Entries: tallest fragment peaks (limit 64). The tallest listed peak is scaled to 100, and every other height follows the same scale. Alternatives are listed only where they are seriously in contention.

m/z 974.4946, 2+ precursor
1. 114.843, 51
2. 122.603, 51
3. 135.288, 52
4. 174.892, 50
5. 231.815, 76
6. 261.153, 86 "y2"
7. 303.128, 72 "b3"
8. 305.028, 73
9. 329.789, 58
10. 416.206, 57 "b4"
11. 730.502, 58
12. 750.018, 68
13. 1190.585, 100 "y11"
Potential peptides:
1. TSNITQLVADQSGQIMNK (prob. 60%)

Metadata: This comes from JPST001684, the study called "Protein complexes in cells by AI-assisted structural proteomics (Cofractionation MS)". Sampled organism(s): Bacillus subtilis subsp. subtilis str. 168. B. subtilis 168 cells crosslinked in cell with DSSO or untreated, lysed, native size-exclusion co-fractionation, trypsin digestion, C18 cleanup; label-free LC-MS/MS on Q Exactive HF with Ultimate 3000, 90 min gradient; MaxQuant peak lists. Digestion enzyme: trypsin.